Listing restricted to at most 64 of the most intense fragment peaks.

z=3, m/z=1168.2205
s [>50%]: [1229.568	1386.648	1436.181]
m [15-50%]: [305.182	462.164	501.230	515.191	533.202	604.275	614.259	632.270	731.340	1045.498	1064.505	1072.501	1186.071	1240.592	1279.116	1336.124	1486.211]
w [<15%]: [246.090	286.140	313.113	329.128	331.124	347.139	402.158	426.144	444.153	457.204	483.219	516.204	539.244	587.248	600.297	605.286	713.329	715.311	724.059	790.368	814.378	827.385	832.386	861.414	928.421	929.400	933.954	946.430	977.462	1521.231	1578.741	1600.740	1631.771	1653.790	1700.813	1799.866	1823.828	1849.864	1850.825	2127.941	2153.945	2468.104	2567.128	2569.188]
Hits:
* MGGTDAVVTNVSGSVSSSGRPASASPAPNANANADGTK (very high)
PTMs: none | Formula: C140H232N46O57S | Error: +0.2 ppm | Intensity explained: 81% | Cleavages seen: 20 of 37 | Protein match: BCL-6 corepressor (Bcor, Q8CGN4) | Protein positions: 547-584 | Organism: Mus musculus | Measured neutral mass: 3501.640 Da
Assignments: 246.090 is b3 | 286.140 is int DAV | 305.182 is y3 | 329.128 is b4-H2O | 331.124 is int GGTD | 347.139 is b4 | 444.153 is b5-H2O | 462.164 is b5 | 515.191 is b6-H2O | 533.202 is b6 | 604.275 is a7 | 605.286 is y6 | 614.259 is b7-H2O | 632.270 is b7 | 713.329 is b8-H2O | 731.340 is b8 | 790.368 is y8 | 814.378 is b9-H2O | 827.385 is y18++ | 832.386 is b9 | 861.414 is y9 | 928.421 is b10-H2O | 929.400 is b10-NH3 | 933.954 is y20++ | 946.430 is b10 | 977.462 is y21++ | 1045.498 is b11 | 1064.505 is y23++ | 1072.501 is y11 | 1186.071 is y26++ | 1229.568 is y27++ | 1240.592 is y13 | 1279.116 is y28++ | 1336.124 is y29++ | 1386.648 is y30++ | 1436.181 is y31++ | 1521.231 is y33++ | 1578.741 is y34++ | 1653.790 is y18 | 1849.864 is b20

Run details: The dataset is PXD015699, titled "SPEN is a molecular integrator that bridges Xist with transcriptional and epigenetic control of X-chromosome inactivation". The biological material was derived from Mus musculus. The sample: material: nuclear extract; extract: GFP-trap immunoprecipitate. Cleaved with trypsin. Instrument used: Q Exactive HF-X. Fragmentation used: HCD.